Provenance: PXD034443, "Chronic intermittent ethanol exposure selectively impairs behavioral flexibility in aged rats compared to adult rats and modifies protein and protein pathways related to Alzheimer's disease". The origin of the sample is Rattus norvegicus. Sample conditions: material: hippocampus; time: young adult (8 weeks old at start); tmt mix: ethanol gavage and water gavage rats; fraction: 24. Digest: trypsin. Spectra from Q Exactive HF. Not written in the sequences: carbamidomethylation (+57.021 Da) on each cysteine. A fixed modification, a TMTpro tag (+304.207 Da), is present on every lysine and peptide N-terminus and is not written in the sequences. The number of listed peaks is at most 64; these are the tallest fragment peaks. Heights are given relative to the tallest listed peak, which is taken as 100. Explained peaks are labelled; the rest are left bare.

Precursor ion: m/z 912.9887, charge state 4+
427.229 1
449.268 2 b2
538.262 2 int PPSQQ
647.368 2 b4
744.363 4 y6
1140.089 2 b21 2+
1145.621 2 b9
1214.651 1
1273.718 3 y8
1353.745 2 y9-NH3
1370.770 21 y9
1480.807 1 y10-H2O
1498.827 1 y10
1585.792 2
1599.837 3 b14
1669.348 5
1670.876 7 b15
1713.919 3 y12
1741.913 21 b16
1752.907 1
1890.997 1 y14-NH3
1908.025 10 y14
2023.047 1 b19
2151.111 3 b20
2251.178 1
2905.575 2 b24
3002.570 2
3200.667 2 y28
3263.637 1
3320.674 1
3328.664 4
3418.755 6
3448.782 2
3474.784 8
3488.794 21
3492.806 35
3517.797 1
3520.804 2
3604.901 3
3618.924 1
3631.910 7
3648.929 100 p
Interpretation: GSPTPSGTRPTAGQAAPPSQQPPKPQEQSR
How sure: highly likely
Molecular formula: C143[13C]14H256N44[15N]4O51
Monoisotopic mass: 3647.9265 Da
Precursor mass error: -0.2 ppm
Explained intensity: 65%
Cleavages seen: 12 of 29
Taxon: Rattus norvegicus
Observed mass: 3647.926 Da